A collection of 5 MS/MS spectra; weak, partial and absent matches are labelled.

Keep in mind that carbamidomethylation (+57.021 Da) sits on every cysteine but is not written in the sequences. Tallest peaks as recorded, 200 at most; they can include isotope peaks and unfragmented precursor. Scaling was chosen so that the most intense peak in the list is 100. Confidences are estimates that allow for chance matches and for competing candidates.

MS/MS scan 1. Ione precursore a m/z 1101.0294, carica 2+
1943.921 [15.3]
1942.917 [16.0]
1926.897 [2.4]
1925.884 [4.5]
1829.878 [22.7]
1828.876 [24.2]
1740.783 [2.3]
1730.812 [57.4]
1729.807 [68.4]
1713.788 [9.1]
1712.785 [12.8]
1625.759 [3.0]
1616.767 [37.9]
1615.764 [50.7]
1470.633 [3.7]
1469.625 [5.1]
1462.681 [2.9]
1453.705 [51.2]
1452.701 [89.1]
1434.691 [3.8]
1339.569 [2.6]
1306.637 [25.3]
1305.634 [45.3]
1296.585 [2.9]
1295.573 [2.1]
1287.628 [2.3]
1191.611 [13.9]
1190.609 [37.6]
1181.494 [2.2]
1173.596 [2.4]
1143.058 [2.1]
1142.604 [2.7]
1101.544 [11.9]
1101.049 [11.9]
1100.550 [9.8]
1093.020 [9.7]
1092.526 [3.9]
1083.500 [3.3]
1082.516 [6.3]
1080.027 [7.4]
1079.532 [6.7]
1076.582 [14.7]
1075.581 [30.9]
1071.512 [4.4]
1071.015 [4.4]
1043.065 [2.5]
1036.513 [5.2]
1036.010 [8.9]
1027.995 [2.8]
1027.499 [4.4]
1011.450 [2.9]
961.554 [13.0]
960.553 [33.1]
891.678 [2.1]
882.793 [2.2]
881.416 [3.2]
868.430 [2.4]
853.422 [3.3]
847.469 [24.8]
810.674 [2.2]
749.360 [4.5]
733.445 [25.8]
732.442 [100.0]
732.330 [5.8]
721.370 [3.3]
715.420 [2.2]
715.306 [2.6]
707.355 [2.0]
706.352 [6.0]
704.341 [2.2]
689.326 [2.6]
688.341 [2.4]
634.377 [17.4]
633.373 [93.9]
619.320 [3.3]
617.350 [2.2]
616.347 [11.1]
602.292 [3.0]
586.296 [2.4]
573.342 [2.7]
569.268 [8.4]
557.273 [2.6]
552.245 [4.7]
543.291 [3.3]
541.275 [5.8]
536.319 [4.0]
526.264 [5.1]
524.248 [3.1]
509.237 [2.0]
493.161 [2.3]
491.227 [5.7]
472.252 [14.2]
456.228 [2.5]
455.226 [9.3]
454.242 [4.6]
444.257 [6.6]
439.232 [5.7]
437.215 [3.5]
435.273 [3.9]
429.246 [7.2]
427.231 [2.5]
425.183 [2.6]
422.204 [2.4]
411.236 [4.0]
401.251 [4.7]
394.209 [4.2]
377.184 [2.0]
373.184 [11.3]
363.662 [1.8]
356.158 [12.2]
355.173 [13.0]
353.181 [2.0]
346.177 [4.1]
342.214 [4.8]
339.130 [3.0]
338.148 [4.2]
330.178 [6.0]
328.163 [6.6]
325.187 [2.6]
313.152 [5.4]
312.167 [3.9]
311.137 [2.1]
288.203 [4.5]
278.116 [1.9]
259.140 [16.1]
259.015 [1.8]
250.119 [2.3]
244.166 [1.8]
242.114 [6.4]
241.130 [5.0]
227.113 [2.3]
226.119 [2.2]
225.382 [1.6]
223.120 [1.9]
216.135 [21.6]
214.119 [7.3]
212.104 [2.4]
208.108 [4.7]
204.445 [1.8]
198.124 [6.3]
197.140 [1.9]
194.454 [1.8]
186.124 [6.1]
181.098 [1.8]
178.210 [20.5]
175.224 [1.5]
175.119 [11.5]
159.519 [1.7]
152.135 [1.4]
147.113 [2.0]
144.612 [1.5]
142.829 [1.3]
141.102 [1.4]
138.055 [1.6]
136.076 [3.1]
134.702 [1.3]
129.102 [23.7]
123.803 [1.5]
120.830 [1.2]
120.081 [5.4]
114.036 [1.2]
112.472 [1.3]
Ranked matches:
1. [+42.0106]-SKN[+0.9840]VNYFDDDIDVPTFLR (98%)
Modifications: acetylation on the N-terminus and deamidation on N3
Ion assignments: imm. F 120.081, imm. Y 136.076, y1+ 175.119, internal VN-CO 186.124, internal VN 214.119, internal NY-CO 250.119, internal NY 278.116, y2+ 288.203, internal YF 311.137, internal PTF-H2O 328.163, internal PTF 346.177, internal VNY 377.184, internal NYF 425.183, y3+ 435.273, internal FDDD 493.161, internal VNYF 524.248, y4+ 536.319, y5-NH3+ 616.347, y5-NH3+ isotope 617.350, y5+ 633.373, y5+ isotope 634.377, y6-NH3+ 715.420, b6-NH3+ 732.330, y6+ 732.442, y6+ isotope 733.445, y7+ 847.469, y8+ 960.553, y8+ isotope 961.554, b8+ 1011.450, y17-H2O++ 1027.499, y17-H2O++ isotope 1027.995, y9+ 1075.581, y9+ isotope 1076.582, precursor-NH3++ 1092.526, precursor-NH3++ isotope 1093.020, y10+ 1190.609, y10+ isotope 1191.611, y11-H2O+ 1287.628, y11+ 1305.634, y11+ isotope 1306.637, y12-H2O+ 1434.691, y12+ 1452.701, y12+ isotope 1453.705, b12+ 1469.625, b12+ isotope 1470.633, y13+ 1615.764, y13+ isotope 1616.767, y14-NH3+ 1712.785, y14-NH3+ isotope 1713.788, y14+ 1729.807, y14+ isotope 1730.812, y15+ 1828.876, y15+ isotope 1829.878, y16-H2O+ 1925.884, y16-H2O+ isotope 1926.897

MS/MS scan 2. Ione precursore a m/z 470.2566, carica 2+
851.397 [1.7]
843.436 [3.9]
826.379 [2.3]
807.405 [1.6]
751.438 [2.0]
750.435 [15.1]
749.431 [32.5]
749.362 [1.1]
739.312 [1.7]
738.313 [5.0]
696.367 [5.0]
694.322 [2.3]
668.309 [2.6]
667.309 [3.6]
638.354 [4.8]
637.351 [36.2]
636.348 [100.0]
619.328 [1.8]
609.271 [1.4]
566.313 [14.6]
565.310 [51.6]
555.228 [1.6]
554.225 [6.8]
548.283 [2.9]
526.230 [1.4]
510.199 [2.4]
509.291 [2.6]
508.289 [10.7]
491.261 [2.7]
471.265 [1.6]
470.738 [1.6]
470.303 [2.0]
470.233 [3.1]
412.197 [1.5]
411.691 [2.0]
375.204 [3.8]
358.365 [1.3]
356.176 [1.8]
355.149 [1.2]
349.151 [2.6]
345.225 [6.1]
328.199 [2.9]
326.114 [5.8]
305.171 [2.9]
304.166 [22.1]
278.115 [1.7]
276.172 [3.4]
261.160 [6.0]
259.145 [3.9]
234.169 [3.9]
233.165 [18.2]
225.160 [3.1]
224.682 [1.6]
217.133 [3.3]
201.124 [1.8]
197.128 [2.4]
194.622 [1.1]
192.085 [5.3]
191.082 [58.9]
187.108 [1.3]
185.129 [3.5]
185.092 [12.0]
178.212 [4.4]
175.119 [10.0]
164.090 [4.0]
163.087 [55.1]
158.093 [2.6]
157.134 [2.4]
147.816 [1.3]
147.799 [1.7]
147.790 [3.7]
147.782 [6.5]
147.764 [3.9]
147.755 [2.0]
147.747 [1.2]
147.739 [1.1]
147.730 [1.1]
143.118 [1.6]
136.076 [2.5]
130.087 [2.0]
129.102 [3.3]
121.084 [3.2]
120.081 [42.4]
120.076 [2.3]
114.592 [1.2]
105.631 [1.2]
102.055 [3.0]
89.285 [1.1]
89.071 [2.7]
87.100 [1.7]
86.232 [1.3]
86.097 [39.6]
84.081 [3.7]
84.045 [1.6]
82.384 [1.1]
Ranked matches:
1. [+42.0106]-FLAGYGIR selected as M+1 (90%)
Modifications: acetylation on the N-terminus
Ion assignments: imm. L/I 86.097, imm. L/I isotope 87.100, imm. F 120.081, imm. F isotope 121.084, imm. Y 136.076, internal LA-CO 157.134, y1-NH3+ 158.093, y1+ 175.119, internal LA 185.129, internal GYG 278.115, y3-NH3+ 328.199, y3+ 345.225, internal AGYG 349.151, y4-NH3+ 491.261, y4+ 508.289, y4+ isotope 509.291, y5-NH3+ 548.283, y5+ 565.310, y5+ isotope 566.313, y6+ 636.348, y6+ isotope 637.351, y6+ 2nd isotope 638.354, y7+ 749.431, y7+ isotope 750.435, y7+ 2nd isotope 751.438

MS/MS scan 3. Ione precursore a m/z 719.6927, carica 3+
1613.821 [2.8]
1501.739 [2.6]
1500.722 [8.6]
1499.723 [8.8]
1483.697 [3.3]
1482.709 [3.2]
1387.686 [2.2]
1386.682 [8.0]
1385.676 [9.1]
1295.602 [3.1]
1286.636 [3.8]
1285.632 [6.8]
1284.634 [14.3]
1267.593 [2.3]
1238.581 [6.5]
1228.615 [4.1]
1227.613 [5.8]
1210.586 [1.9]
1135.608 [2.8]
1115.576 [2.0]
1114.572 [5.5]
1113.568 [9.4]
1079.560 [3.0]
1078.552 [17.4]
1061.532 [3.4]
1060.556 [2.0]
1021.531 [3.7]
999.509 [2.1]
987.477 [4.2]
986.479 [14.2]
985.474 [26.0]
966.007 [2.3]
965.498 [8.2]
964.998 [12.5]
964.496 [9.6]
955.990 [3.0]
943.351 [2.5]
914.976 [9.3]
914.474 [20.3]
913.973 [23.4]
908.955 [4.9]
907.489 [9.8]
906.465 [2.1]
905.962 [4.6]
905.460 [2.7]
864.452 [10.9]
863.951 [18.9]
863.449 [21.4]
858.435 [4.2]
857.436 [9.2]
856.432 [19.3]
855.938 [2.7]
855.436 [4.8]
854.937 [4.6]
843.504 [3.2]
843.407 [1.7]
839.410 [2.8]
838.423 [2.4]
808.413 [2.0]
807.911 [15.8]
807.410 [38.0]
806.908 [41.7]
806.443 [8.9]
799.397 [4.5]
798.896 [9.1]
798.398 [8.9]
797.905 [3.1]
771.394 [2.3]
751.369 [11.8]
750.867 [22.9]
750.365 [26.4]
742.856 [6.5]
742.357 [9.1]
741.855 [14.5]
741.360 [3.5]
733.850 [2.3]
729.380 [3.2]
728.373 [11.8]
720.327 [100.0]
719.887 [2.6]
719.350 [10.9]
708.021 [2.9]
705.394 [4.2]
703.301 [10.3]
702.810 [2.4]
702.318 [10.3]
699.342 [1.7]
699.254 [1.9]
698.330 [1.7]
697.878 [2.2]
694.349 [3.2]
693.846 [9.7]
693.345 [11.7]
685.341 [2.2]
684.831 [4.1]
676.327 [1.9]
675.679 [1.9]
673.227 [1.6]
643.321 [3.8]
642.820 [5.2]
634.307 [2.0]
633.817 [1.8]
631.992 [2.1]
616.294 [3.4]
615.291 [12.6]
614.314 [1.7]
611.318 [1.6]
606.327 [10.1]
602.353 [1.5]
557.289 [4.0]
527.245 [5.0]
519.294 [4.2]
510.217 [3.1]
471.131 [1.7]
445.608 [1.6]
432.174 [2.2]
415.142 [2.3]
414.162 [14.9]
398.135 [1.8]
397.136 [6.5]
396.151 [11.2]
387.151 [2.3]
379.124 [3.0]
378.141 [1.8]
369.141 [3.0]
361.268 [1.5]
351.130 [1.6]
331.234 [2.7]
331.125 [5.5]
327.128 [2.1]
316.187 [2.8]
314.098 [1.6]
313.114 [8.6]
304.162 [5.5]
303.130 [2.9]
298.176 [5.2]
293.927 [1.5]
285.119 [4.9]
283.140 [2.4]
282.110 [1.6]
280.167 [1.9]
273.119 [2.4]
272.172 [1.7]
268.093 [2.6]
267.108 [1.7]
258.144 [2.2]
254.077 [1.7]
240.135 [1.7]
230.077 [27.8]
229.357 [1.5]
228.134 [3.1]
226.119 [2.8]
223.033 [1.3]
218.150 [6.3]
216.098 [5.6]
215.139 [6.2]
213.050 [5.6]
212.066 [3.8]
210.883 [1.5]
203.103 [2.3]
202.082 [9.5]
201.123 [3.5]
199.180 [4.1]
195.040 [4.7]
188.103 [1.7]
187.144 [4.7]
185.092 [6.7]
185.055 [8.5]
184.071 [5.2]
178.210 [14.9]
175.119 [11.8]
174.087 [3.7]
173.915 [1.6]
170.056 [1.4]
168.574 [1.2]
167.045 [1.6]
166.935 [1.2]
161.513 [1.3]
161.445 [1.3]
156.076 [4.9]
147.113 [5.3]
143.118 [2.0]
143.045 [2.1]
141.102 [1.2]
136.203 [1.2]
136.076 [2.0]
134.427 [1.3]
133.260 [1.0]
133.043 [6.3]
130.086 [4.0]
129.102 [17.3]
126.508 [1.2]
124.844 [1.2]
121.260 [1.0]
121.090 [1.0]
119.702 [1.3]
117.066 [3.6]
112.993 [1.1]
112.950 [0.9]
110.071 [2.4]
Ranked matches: unknown

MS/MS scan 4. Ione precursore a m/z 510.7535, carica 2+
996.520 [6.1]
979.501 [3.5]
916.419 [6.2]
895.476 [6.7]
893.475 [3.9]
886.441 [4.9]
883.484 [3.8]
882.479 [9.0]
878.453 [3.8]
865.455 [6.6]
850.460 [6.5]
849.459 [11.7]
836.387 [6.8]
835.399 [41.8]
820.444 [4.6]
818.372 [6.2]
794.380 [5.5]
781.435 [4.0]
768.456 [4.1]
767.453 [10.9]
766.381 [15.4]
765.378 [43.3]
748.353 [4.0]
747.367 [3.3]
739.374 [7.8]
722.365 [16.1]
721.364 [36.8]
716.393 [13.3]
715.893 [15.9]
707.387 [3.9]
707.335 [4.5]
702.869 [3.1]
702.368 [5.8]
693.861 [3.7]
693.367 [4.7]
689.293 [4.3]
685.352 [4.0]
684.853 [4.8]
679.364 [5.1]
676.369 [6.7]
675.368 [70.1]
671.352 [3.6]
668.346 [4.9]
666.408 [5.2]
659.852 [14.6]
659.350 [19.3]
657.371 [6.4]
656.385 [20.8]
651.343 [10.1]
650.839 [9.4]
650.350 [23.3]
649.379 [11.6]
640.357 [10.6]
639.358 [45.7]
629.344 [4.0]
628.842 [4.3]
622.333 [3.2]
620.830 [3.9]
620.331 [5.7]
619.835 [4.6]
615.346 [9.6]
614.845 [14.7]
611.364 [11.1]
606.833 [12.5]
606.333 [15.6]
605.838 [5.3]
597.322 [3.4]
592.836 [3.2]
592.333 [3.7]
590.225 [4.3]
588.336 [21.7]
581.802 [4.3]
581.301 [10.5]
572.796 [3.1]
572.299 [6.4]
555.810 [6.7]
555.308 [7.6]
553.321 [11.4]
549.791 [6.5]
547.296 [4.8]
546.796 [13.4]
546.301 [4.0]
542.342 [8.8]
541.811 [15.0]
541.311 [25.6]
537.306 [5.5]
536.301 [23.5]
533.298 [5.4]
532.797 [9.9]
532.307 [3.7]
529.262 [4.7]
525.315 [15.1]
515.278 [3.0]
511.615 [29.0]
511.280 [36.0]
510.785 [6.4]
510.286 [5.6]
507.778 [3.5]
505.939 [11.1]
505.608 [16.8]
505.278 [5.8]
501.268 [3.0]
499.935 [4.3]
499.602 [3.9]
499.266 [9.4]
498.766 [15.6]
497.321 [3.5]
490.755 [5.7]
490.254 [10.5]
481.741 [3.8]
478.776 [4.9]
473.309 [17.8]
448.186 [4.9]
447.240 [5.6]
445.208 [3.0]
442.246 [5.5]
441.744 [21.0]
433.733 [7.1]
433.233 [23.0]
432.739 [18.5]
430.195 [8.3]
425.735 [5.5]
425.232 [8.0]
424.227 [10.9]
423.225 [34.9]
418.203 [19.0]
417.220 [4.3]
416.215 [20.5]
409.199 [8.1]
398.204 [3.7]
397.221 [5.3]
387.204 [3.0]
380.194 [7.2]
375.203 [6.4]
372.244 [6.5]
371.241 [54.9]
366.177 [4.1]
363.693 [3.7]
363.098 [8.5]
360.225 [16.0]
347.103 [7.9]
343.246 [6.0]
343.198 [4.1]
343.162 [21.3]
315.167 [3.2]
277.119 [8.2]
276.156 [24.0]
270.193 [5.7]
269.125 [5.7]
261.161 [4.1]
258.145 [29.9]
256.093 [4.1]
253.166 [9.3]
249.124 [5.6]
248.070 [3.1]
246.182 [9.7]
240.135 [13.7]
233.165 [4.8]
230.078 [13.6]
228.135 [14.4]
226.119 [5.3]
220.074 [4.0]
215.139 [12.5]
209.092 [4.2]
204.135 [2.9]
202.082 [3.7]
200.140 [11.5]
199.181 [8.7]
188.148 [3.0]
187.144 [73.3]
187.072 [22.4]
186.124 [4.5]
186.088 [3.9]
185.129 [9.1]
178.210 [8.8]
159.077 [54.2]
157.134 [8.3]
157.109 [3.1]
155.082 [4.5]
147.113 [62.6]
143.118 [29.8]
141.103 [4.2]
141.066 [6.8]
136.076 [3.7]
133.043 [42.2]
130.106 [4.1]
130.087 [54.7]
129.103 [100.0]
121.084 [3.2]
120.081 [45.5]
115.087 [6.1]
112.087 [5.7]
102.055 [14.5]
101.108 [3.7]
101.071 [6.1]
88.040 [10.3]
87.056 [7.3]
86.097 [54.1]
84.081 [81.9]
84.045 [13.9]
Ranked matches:
1. [+42.0106]-NVNDLFEK (99%)
Modifications: acetylation on the N-terminus
Ion assignments: imm. E-H2O 84.045, imm. K-NH3 84.081, imm. L/I 86.097, imm. N 87.056, imm. D 88.040, imm. K 101.108, imm. E 102.055, imm. F 120.081, imm. F isotope 121.084, y1-H2O+ 129.103, y1-NH3+ 130.087, y1-H2O+ isotope 130.106, y1+ 147.113, a2+ 228.135, y2-H2O+ 258.145, y2+ 276.156, internal NDL 343.162, y3+ 423.225, y3+ isotope 424.227, y5+ 651.343, y6-H2O+ 747.367, y6-NH3+ 748.353, y6+ 765.378, y6+ isotope 766.381

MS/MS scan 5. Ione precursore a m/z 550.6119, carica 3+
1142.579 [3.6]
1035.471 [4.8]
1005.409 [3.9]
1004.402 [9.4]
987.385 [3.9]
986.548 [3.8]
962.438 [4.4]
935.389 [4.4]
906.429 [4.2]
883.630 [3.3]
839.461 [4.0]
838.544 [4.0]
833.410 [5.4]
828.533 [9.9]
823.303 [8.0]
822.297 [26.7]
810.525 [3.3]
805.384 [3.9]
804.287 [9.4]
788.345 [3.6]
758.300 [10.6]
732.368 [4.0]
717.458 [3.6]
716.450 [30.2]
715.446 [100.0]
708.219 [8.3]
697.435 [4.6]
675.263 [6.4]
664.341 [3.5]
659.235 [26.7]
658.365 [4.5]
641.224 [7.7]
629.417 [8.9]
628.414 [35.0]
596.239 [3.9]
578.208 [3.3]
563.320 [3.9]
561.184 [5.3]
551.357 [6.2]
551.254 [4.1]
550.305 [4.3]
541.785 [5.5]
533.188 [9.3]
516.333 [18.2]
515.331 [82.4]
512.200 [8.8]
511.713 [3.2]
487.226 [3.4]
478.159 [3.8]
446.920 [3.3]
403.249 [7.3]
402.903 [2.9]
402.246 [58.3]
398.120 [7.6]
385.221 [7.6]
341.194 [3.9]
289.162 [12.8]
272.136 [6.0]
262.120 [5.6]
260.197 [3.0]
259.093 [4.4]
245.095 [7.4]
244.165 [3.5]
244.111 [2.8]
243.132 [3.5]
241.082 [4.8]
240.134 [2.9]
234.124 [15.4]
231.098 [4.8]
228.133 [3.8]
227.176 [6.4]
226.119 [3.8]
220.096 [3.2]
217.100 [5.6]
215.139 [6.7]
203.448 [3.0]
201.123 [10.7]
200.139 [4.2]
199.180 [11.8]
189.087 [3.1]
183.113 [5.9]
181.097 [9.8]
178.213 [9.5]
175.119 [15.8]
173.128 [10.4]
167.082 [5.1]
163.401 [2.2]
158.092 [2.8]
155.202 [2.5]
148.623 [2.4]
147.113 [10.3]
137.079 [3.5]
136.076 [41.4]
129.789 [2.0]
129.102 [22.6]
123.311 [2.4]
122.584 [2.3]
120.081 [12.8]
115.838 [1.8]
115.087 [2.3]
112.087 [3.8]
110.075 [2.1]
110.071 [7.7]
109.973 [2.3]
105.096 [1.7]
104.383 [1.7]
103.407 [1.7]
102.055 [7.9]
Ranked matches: unknown

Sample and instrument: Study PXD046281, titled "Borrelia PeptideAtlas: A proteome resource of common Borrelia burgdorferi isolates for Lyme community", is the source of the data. The specimen is from Borreliella burgdorferi. Proteome resource for common Borrelia burgdorferi isolates, built from total proteome, secretome and membrane proteome datasets of laboratory and infective isolates grown under different conditions. These runs cover B31 in stationary phase, surface-biotinylated membrane proteome of B31-5A4, and a high pH fractionated total proteome of B31-5A4.